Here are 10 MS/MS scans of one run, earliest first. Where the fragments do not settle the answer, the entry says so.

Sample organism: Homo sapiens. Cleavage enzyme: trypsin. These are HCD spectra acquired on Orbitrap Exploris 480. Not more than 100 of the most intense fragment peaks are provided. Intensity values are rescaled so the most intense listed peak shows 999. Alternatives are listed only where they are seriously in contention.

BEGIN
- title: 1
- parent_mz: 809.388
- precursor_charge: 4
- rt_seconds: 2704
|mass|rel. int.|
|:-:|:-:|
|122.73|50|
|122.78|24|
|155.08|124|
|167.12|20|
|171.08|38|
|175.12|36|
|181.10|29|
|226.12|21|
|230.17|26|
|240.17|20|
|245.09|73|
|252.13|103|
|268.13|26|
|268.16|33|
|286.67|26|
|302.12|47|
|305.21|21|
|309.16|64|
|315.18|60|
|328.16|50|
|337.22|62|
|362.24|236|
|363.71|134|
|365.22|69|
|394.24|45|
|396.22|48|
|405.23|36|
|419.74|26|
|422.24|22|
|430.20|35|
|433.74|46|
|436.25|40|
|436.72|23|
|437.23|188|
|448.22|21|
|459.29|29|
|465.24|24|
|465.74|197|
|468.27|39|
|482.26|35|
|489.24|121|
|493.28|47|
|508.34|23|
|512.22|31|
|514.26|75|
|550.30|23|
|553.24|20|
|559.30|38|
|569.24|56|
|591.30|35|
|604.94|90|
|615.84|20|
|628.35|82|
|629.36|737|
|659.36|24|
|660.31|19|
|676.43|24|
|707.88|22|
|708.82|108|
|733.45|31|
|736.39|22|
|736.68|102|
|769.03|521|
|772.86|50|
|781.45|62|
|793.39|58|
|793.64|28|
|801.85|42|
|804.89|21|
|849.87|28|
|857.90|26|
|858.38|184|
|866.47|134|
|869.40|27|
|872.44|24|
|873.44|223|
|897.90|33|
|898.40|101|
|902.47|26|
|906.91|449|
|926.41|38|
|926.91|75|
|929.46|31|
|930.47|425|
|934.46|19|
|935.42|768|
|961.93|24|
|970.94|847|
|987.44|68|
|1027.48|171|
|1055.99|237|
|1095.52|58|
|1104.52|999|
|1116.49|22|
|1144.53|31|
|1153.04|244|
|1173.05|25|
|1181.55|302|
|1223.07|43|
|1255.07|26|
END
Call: (tmtpro)-GPP(ox)GPM(ox)GPPGLAGPP(ox)GESGREGAP(ox)GAEGSP(ox)GR (favoured)
Fragment ions:
  155.08 int(GP)
  171.08 int(P(ox)G)
  175.12 y1
  226.12 int(AGP)
  245.09 int(PM(ox))
  252.13 int(GPP)
  268.13 int(PP(ox)G)
  268.16 int(PGL)
  302.12 int(GPM(ox))
  305.21 tag ion
  309.16 int(GPPG)
  328.16 y3-NH3
  362.24 b1
  365.22 int(PPGL)
  396.22 int(PGLAG)
  430.20 y9²⁺
  436.25 int(PPGLA)
  459.29 b2
  489.24 y5
  493.28 int(PPGLAG)
  512.22 int(PP(ox)GPM(ox))
  553.24 int(PM(ox)GPPG)
  569.24 int(PP(ox)GPM(ox)G)
  604.94 y19³⁺
  629.36 b4
  708.82 y15²⁺
  736.68 y24³⁺
  769.03 y25³⁺
  793.39 prec-CH4SO⁴⁺
  793.64 prec-CH4SO⁴⁺ iso1
  801.85 y17²⁺
  804.89 prec-H2O⁴⁺
  849.87 y18-NH3²⁺
  858.38 y18²⁺
  866.47 b7-CH4SO
  869.40 y28³⁺
  873.44 b6
  897.90 y19-H2O²⁺
  898.40 y19-NH3²⁺
  902.47 a7
  906.91 y19²⁺
  926.41 y20-H2O²⁺
  926.91 y20-NH3²⁺
  930.47 b7
  935.42 y20²⁺
  961.93 y21-H2O²⁺
  970.94 y21²⁺
  987.44 y11
  1027.48 y22²⁺
  1055.99 y23²⁺
  1095.52 y24-H2O²⁺
  1104.52 y24²⁺
  1116.49 y12
  1173.05 y26-NH3²⁺
  1181.55 y26²⁺
  1223.07 y27-CH4SO²⁺
  1255.07 y27²⁺

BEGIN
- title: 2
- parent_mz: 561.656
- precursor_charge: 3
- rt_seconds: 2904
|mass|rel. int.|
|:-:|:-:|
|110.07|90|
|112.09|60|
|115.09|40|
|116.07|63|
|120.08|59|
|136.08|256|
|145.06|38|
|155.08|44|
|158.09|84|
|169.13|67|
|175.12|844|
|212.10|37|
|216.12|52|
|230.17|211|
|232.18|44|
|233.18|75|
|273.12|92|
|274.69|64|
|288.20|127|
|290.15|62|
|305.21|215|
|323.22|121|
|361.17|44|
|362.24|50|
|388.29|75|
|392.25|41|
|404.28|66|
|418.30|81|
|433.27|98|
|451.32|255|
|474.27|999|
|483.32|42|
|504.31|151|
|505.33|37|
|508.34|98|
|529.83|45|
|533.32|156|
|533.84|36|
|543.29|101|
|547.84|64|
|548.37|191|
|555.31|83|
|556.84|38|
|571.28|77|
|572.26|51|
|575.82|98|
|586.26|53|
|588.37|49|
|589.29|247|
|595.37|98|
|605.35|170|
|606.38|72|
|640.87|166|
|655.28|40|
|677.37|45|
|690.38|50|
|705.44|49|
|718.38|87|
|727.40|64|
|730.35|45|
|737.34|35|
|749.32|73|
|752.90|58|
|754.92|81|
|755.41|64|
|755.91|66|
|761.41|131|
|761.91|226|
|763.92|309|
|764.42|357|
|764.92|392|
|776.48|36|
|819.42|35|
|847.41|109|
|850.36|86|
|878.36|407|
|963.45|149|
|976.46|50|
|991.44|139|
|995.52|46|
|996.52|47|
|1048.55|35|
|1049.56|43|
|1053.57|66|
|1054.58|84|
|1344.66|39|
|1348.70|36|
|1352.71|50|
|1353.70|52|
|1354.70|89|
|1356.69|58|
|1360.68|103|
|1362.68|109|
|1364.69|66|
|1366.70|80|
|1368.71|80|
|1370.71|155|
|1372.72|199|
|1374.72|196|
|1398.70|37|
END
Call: (tmtpro)-LDK(tmtpro)EN(deam)AIDR (uncertain) / (tmtpro)-LDK(tmtpro)EN(deam)ALDR (uncertain)
Fragment ions (top candidate):
  112.09 immonium R-NH3
  158.09 y1-NH3
  175.12 y1
  273.12 y2-NH3
  290.15 y2
  305.21 tag ion
  418.30 b1
  474.27 y4
  483.32 b3²⁺
  505.33 a2
  533.32 b2
  547.84 b4²⁺
  571.28 y5-H2O
  572.26 y5-NH3
  575.82 y7²⁺
  589.29 y5
  605.35 b5²⁺
  640.87 b6²⁺
  677.37 int(DK(tmtpro)E)
  754.92 b8²⁺

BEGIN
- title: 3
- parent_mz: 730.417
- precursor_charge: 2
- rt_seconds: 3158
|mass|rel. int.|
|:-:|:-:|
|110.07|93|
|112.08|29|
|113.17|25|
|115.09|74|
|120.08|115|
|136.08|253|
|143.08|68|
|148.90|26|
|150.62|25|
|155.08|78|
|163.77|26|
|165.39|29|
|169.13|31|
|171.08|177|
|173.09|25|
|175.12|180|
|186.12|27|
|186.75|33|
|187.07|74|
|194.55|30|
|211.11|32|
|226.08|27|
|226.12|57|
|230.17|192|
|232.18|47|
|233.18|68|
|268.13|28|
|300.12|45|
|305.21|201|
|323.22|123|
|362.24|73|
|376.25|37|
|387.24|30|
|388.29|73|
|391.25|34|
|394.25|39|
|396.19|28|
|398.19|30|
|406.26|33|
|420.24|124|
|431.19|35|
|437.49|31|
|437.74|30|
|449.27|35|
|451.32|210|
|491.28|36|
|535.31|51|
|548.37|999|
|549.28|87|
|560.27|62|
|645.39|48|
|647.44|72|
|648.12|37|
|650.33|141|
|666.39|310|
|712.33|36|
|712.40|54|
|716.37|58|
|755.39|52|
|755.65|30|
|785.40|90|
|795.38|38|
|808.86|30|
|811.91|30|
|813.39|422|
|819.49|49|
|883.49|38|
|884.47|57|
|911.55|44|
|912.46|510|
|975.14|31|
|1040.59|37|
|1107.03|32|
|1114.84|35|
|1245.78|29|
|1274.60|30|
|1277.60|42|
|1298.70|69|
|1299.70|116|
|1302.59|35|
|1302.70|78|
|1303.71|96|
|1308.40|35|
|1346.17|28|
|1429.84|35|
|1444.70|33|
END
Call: (tmtpro)-DETYVPK(tmtpro) (secure)
Modifications: a TMTpro tag on the N-terminus and a TMTpro tag on K7
Share of listed intensity explained: 45%
Order taken from the database: none
Fragment ions:
  136.08 immonium Y
  305.21 tag ion
  420.24 b1
  451.32 y1
  548.37 y2
  549.28 b2
  647.44 y3
  650.33 b3
  785.40 a4
  795.38 b4-H2O
  813.39 b4
  884.47 a5
  911.55 y5
  912.46 b5
  1040.59 y6

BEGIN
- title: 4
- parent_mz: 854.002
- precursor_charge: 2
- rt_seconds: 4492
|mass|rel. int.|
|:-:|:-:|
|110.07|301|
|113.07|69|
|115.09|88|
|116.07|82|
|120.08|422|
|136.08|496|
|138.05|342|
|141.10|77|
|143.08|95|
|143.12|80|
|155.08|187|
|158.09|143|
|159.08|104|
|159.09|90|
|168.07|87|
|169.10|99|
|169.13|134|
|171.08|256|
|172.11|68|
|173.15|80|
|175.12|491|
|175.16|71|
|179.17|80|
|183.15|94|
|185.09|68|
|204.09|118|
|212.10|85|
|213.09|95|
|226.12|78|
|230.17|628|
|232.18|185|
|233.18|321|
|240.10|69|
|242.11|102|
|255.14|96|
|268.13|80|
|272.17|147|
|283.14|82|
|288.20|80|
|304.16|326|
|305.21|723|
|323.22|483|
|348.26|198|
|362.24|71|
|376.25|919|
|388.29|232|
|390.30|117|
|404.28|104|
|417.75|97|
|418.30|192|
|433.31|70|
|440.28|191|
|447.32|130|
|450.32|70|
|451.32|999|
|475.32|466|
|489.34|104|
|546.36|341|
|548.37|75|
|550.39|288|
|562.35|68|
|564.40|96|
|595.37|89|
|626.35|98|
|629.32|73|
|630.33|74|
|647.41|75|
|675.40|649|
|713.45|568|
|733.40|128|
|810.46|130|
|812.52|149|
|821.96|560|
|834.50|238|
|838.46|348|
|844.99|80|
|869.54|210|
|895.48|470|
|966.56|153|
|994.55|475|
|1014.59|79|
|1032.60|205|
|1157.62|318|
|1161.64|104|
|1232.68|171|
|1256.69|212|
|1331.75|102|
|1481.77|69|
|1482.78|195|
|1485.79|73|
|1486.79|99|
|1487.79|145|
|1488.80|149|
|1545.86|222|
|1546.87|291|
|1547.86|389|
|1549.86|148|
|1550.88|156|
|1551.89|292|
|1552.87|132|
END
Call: (tmtpro)-AVAEYGVYVK(tmtpro) (secure)
Modifications: a TMTpro tag on the N-terminus and a TMTpro tag on K10
Share of listed intensity explained: 44%
Order taken from the database: none
Fragment ions:
  136.08 immonium Y
  305.21 tag ion
  348.26 a1
  376.25 b1
  433.31 y1-H2O
  447.32 a2
  451.32 y1
  475.32 b2
  546.36 b3
  550.39 y2
  647.41 a4
  675.40 b4
  713.45 y3
  810.46 a5
  812.52 y4
  838.46 b5
  844.99 prec-H2O²⁺
  869.54 y5
  895.48 b6
  966.56 a7
  994.55 b7
  1032.60 y6
  1157.62 b8
  1161.64 y7
  1232.68 y8
  1256.69 b9
  1331.75 y9

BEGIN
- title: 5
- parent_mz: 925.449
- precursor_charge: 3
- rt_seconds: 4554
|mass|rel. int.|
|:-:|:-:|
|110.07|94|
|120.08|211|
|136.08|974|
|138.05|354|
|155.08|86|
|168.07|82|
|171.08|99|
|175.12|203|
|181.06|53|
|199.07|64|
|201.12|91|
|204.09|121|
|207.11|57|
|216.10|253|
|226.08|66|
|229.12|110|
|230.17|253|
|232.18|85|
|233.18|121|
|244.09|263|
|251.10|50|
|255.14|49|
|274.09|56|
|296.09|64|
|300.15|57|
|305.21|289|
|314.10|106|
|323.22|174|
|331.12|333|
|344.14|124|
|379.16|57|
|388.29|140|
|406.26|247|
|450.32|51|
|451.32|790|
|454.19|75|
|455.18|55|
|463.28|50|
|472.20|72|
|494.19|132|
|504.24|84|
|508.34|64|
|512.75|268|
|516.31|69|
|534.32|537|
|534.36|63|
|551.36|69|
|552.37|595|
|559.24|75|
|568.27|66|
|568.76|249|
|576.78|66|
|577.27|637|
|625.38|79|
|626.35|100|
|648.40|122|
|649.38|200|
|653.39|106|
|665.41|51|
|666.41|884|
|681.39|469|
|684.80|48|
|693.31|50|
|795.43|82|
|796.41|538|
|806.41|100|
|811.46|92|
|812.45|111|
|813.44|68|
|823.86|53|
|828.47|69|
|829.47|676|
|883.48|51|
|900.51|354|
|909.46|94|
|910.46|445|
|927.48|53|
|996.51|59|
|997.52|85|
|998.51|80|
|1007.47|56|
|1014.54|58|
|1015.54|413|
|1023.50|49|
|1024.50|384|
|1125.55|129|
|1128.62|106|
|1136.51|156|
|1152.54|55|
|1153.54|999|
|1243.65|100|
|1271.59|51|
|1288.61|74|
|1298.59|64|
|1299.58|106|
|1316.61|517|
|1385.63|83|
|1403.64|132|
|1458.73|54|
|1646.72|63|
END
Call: (tmtpro)-TQFN(deam)NNEYSQDLDAYNTK(tmtpro) (probable) / (tmtpro)-TQFNN(deam)NEYSQDLDAYNTK(tmtpro) (outside chance)
Modifications: a TMTpro tag on the N-terminus, deamidation on N4 and a TMTpro tag on K18
Share of listed intensity explained: 72%
Protein's organism: Homo sapiens
Order taken from the database: none
Fragment ions (top candidate):
  120.08 immonium F
  136.08 immonium Y
  201.12 int(DL-CO)
  216.10 int(SQ)
  226.08 int(NE-H2O)
  229.12 int(DL)
  244.09 int(NE)
  251.10 int(YS)
  300.15 int(LDA)
  305.21 tag ion
  331.12 int(SQD)
  344.14 int(DLD)
  379.16 int(YSQ)
  406.26 b1
  451.32 y1
  472.20 int(QDLD)
  494.19 int(NEYS)
  516.31 b2-H2O
  534.32 b2
  534.36 y2-H2O
  552.37 y2
  648.40 y3-H2O
  649.38 y3-NH3
  653.39 a3
  666.41 y3
  681.39 b3
  796.41 b4
  811.46 y4-H2O
  812.45 y4-NH3
  829.47 y4
  883.48 y5-NH3
  900.51 y5
  910.46 b5
  996.51 a6
  997.52 y6-H2O
  998.51 y6-NH3
  1007.47 b6-NH3
  1015.54 y6
  1024.50 b6
  1125.55 a7
  1128.62 y7
  1136.51 b7-NH3
  1153.54 b7
  1243.65 y8
  1288.61 a8
  1298.59 b8-H2O
  1299.58 b8-NH3
  1316.61 b8
  1385.63 b9-H2O
  1403.64 b9
  1458.73 y10
  1646.72 b11

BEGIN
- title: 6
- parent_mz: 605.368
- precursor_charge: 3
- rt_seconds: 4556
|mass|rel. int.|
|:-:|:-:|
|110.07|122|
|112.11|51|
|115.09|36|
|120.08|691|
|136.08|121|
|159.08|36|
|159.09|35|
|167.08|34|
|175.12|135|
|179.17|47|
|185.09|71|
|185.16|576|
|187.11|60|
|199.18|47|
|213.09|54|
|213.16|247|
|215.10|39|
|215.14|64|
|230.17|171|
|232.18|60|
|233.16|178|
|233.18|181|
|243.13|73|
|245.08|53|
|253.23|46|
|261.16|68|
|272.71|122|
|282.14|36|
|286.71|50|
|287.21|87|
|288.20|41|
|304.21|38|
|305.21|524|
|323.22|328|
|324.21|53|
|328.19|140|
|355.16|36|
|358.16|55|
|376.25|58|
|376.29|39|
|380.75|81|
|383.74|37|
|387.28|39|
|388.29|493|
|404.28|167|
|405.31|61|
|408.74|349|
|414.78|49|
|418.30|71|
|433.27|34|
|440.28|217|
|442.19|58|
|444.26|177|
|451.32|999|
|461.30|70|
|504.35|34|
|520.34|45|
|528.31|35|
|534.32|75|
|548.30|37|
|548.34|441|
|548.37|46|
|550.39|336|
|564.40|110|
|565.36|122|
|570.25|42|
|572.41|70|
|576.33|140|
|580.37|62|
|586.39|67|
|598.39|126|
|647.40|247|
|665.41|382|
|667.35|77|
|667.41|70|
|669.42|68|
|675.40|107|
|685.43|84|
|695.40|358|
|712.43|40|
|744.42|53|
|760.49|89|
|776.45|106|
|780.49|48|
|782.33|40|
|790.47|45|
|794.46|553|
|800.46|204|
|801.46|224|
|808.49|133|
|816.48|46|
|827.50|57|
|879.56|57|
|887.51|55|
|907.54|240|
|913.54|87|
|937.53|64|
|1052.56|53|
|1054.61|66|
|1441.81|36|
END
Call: LVDK(tmtpro)FLEDVK(tmtpro) (secure)
Modifications: a TMTpro tag on K4 and a TMTpro tag on K10
Share of listed intensity explained: 46%
Protein's organism: Homo sapiens
Order taken from the database: L1-V2, F5-L6
Fragment ions:
  120.08 immonium F
  185.16 a2
  213.16 b2
  305.21 tag ion
  324.21 y3-H2O²⁺
  328.19 b3
  358.16 int(LED)
  380.75 b4²⁺
  451.32 y1
  550.39 y2
  647.40 y3-H2O
  665.41 y3
  695.40 int(DK(tmtpro)F)
  760.49 b4
  776.45 y4-H2O
  794.46 y4
  801.46 y8²⁺
  808.49 int(DK(tmtpro)FL)
  907.54 prec²⁺
  1054.61 y6

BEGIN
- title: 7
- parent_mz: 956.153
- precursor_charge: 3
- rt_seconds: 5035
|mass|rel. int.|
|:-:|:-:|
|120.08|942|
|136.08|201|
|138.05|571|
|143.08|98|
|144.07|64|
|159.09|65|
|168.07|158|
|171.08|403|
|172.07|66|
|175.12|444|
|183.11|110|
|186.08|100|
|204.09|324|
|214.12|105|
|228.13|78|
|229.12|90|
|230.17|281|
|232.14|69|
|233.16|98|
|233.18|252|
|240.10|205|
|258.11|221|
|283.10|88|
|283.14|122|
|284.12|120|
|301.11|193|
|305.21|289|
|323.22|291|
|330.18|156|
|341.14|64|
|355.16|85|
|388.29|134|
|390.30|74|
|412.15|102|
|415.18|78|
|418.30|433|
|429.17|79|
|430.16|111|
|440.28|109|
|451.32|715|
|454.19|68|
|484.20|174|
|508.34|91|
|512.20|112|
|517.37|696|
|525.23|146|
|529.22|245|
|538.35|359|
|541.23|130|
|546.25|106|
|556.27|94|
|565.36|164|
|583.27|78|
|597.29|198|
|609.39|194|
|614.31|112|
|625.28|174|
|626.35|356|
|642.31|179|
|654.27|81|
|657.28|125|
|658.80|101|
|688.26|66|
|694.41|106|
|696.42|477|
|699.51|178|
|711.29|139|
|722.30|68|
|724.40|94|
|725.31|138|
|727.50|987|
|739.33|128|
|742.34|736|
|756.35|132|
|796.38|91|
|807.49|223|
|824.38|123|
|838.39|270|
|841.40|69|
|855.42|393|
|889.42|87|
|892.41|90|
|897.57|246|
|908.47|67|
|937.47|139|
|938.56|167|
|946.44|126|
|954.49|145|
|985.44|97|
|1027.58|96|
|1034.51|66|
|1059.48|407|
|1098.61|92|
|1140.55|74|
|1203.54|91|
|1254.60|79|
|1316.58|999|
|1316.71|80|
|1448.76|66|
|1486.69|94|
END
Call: (tmtpro)-IVPLP(ox)GP(ox)P(ox)GAEGLP(ox)GSP(ox)GFP(ox)GPQGDR (outside chance)
Fragment ions:
  120.08 immonium F
  175.12 y1
  240.10 int(GAE-H2O)
  258.11 int(GAE)
  283.14 int(GPQ)
  284.12 int(P(ox)GP(ox))
  301.11 int(QGD)
  305.21 tag ion
  341.14 int(GP(ox)P(ox)G)
  355.16 int(P(ox)P(ox)GA)
  390.30 a1
  418.30 b1
  454.19 int(P(ox)GP(ox)P(ox)G)
  484.20 int(P(ox)P(ox)GAE)
  517.37 b2
  525.23 int(P(ox)GP(ox)P(ox)GA)
  541.23 int(P(ox)P(ox)GAEG)
  658.80 y13²⁺
  699.51 a4
  725.31 y7-NH3
  727.50 b4
  742.34 y7
  889.42 y8
  897.57 b6
  946.44 y9
  985.44 y20²⁺
  1059.48 y10
  1203.54 y12
  1316.58 y13
  1486.69 y15

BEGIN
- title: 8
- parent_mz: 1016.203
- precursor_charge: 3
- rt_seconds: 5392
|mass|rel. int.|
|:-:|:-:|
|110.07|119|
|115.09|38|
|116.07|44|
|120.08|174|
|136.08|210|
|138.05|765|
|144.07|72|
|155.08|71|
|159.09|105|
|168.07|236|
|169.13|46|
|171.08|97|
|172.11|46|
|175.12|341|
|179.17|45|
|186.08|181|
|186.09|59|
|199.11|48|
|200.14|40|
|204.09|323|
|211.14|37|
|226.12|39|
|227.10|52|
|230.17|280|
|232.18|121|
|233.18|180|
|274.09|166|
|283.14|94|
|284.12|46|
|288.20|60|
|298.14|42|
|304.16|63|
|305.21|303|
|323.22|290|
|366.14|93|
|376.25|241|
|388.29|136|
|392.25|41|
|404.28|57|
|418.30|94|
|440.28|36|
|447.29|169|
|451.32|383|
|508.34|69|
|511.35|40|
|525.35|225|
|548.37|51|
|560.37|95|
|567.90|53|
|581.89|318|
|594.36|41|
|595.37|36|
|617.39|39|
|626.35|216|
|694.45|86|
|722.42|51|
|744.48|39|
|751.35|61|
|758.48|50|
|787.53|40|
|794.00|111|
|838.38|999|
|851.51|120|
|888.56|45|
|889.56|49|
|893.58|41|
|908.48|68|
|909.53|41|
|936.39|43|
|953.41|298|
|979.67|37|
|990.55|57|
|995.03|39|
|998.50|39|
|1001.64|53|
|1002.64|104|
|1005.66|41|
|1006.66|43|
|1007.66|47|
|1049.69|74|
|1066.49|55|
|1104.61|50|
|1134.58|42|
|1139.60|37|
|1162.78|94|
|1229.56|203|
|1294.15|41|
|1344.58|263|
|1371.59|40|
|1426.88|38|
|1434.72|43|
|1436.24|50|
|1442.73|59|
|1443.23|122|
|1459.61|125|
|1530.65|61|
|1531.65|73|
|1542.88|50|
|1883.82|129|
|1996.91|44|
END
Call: (tmtpro)-AALGK(tmtpro)LPQQANDYLN(deam)SFNWER selected as M+2 (probable)
Modifications: a TMTpro tag on the N-terminus, a TMTpro tag on K5 and deamidation on N15
Share of listed intensity explained: 40%
Protein's organism: Homo sapiens
Order taken from the database: P7-Q8, F17-W19
Fragment ions:
  120.08 immonium F
  136.08 immonium Y
  159.09 immonium W
  175.12 y1
  304.16 y2
  305.21 tag ion
  376.25 b1
  447.29 b2
  525.35 b5²⁺
  560.37 b3
  581.89 b6²⁺
  617.39 b4
  694.45 b8²⁺
  751.35 y5
  758.48 b9²⁺
  794.00 b10²⁺
  838.38 y6
  936.39 y7-NH3
  953.41 y7
  1049.69 b5
  1066.49 y8
  1162.78 b6
  1229.56 y9
  1344.58 y10

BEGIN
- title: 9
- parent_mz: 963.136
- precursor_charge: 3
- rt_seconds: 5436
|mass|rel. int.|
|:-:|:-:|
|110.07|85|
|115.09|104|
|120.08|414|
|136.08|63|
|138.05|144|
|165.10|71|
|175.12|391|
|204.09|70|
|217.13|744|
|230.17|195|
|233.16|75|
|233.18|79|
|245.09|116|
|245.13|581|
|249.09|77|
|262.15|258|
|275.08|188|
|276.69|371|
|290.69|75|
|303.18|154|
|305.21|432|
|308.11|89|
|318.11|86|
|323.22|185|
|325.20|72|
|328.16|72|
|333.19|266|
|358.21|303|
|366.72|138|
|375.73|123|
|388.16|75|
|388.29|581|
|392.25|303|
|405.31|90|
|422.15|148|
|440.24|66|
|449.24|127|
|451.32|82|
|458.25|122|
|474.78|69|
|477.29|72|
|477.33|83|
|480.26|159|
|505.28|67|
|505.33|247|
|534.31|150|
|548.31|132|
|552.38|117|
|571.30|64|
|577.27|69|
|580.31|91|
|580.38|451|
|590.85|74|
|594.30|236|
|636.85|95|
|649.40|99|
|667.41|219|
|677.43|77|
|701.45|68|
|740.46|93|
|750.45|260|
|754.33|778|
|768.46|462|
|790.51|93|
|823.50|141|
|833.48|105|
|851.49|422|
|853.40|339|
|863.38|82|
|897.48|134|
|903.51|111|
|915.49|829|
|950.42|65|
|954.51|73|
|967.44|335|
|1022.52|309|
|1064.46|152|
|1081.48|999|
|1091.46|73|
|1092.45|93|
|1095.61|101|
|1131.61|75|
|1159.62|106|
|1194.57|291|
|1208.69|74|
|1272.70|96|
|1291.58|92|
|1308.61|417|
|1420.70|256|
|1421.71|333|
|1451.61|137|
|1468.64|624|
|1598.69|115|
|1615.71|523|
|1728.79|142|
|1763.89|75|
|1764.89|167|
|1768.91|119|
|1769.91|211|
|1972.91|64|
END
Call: K(tmtpro)FSTM(ox)PFLFC(cam)NINNVC(cam)NFASR (probable) / (tmtpro)-KFSTM(ox)PFLFC(cam)NINNVC(cam)NFASR (outside chance)
Modifications: a TMTpro tag on K1, oxidation on M5, carbamidomethylation on C10 and carbamidomethylation on C16
Share of listed intensity explained: 70%
Protein's organism: Homo sapiens
Order taken from the database: K1-F2, P6-F7
Fragment ions (top candidate):
  120.08 immonium F
  175.12 y1
  217.13 int(PF-CO)
  245.09 int(M(ox)P)
  245.13 int(PF)
  249.09 int(TM(ox))
  262.15 y2
  275.08 int(C(cam)N)
  290.69 b2²⁺
  305.21 tag ion
  308.11 int(FC(cam))
  325.20 b3-H2O²⁺
  328.16 int(NNV)
  333.19 y3
  358.21 int(PFL)
  375.73 b4-H2O²⁺
  388.16 int(C(cam)NI)
  405.31 a1
  422.15 int(FC(cam)N)
  449.24 b5-H2O²⁺
  458.25 b5²⁺
  480.26 y4
  505.28 int(PFLF)
  552.38 a2
  571.30 b7-H2O²⁺
  577.27 y5-NH3
  580.31 b7²⁺
  580.38 b2
  594.30 y5
  636.85 b8²⁺
  649.40 b3-H2O
  667.41 b3
  740.46 a4
  750.45 b4-H2O
  754.33 y6
  768.46 b4
  851.49 b5-CH4SO
  853.40 y7
  897.48 b5-H2O
  915.49 b5
  950.42 y8-NH3
  967.44 y8
  1064.46 y9-NH3
  1081.48 y9
  1095.61 b7-CH4SO
  1131.61 a7
  1159.62 b7
  1194.57 y10
  1208.69 b8-CH4SO
  1272.70 b8
  1291.58 y11-NH3
  1308.61 y11
  1451.61 y12-NH3
  1468.64 y12
  1598.69 y13-NH3
  1615.71 y13
  1728.79 y14
  1972.91 y16

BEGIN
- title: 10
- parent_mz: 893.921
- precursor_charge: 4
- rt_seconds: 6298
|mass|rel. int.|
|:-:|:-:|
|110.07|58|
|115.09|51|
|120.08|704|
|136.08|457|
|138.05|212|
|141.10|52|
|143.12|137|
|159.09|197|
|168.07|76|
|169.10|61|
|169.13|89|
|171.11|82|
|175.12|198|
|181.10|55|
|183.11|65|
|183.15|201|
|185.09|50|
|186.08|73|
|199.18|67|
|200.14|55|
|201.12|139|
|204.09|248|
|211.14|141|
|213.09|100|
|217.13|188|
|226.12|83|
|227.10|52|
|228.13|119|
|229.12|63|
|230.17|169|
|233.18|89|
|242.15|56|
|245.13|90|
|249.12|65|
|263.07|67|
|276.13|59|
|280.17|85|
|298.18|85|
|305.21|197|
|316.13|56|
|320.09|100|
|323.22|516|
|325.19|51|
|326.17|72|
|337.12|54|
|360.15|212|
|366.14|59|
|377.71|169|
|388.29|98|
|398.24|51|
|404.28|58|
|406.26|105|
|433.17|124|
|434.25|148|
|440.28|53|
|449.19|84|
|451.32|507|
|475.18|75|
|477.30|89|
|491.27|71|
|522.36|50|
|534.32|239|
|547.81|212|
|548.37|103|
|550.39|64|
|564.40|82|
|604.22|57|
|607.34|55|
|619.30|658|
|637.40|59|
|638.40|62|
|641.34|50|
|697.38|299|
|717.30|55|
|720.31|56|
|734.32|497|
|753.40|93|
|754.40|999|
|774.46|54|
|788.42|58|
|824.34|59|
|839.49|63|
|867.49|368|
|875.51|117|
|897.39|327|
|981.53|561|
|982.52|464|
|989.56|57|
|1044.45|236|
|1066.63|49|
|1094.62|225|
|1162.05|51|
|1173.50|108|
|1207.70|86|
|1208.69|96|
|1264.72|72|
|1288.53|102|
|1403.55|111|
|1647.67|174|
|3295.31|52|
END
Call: (tmtpro)-TAGYGINILGM(ox)DPLSTPFDNEFYN(deam)GLC(cam)NR selected as M+2 (probable)
Modifications: a TMTpro tag on the N-terminus, oxidation on M11, deamidation on N24 and carbamidomethylation on C27
Share of listed intensity explained: 59%
Protein's organism: Homo sapiens
Order taken from the database: M11-N20, G25-L26, C27-N28
Fragment ions:
  120.08 immonium F
  136.08 immonium Y
  143.12 int(GI-CO)
  171.11 int(GI)
  175.12 y1
  183.11 int(LS-H2O)
  183.15 int(PL-CO)
  185.09 int(DP-CO)
  200.14 int(IN-CO)
  201.12 int(LS)
  211.14 int(PL)
  213.09 int(DP)
  217.13 int(PF-CO)
  228.13 int(IN)
  245.13 int(PF)
  263.07 int(M(ox)D)
  280.17 int(PLS-H2O)
  298.18 int(PLS)
  305.21 tag ion
  320.09 int(GM(ox)D)
  326.17 int(DPL)
  360.15 int(PFD)
  398.24 int(GINI)
  406.26 b1
  433.17 int(LGM(ox)D)
  449.19 y3
  477.30 b2
  534.32 b3
  619.30 y5
  697.38 b4
  717.30 y6-NH3
  734.32 y6
  754.40 b5
  839.49 a6
  867.49 b6
  897.39 y7
  981.53 b7
  1044.45 y8
  1094.62 b8
  1173.50 y9
  1207.70 b9
  1208.69 b9 iso1
  1264.72 b10